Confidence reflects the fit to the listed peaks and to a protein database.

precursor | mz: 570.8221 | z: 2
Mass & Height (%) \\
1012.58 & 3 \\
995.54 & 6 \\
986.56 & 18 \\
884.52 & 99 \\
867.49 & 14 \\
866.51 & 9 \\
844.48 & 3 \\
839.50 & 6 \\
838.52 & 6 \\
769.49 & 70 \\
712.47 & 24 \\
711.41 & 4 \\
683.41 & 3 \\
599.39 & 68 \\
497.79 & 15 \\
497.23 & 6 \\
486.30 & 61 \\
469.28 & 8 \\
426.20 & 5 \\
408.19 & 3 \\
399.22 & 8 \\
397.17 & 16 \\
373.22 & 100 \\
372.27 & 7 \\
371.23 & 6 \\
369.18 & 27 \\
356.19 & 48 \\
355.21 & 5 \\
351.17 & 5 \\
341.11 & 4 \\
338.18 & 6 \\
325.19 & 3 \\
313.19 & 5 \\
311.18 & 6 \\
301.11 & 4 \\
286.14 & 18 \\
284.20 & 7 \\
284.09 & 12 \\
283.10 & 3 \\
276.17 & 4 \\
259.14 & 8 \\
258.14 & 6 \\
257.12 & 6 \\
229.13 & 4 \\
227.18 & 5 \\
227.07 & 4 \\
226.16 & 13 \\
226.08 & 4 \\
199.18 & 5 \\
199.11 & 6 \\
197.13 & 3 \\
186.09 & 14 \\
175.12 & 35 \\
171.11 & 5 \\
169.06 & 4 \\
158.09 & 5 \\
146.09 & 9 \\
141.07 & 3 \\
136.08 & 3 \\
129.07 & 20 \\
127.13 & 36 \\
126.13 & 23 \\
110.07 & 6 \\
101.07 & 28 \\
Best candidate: AGQN[+0.9840]GLLLPTR [almost certain, 99%]
PTMs: deamidation on N4
Elemental formula: C49H85N15O16
Monoisotopic mass: 1139.6299 Da
Precursor error: -0.2 ppm
Organism: Actinosynnema pretiosum
Fragment ions: 373.22 = y3, 884.52 = y8, 769.49 = y7, 599.39 = y5, 486.30 = y4, 356.19 = y3-NH3, 175.12 = y1, 101.07 = a2, 712.47 = y6, 129.07 = b2, 286.14 = int N[+0.9840]GL, 497.79 = y9-H2O^2+, 186.09 = int GQ, 867.49 = y8-NH3, 866.51 = y8-H2O, 259.14 = y2-NH3, 469.28 = y4-NH3, 399.22 = int N[+0.9840]GLL, 284.20 = int GLL, 199.11 = int PT, 257.12 = b3, 355.21 = y3-H2O, 158.09 = y1-NH3, 227.18 = int LL, 171.11 = int GL, 199.18 = int LL-CO, 229.13 = a3, 301.11 = int GQN[+0.9840], 276.17 = y2, 1012.58 = y9

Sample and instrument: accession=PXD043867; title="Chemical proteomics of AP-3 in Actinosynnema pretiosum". Biological source: Actinosynnema pretiosum. Proteolysis: trypsin. Note that the data were acquired on Orbitrap Fusion Lumos with HCD fragmentation.